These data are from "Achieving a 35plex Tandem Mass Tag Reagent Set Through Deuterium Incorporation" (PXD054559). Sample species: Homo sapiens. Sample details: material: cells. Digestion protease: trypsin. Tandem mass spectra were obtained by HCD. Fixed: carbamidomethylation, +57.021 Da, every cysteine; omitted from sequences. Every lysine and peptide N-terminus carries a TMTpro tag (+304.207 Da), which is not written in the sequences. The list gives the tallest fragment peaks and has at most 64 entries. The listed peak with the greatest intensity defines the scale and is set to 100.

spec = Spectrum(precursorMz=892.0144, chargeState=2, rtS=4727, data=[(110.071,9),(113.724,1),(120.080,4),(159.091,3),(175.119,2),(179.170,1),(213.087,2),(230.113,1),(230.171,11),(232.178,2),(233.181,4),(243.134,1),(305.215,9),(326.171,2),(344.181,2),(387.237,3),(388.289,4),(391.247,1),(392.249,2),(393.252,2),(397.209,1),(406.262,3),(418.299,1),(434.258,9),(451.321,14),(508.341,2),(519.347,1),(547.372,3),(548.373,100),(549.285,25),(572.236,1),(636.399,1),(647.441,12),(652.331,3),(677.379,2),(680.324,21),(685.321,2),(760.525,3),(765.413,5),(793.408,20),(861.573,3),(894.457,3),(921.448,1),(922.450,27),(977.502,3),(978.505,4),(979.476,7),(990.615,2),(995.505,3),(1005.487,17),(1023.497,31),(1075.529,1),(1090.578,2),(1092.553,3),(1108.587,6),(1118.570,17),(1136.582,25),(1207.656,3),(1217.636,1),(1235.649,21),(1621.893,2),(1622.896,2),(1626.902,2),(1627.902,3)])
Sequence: EDMLETLVPK
Chance of being right: 99%
Chemical formula: C67[13C]14H137N13[15N]4O24S
Intensity explained: 80%
Taxon: Homo sapiens
Observed mass: 1782.014 Da
Order not shown by the fragments: none
Labelled peaks: 451.32 -> y1; 548.37 -> y2; 647.44 -> y3; 760.53 -> y4; 861.57 -> y5; 990.62 -> y6; 434.26 -> b1; 549.29 -> b2; 680.32 -> b3; 793.41 -> b4; 922.45 -> b5; 1023.50 -> b6; 1136.58 -> b7; 1235.65 -> b8; 1005.49 -> b6-18; 1118.57 -> b7-18; 1217.64 -> b8-18; 406.26 -> a1; 652.33 -> a3; 765.41 -> a4; 894.46 -> a5; 995.51 -> a6; 1108.59 -> a7; 1207.66 -> a8; 243.13 -> internal LE; 326.17 -> internal LET-18; 344.18 -> internal LET; 305.22 -> tag ion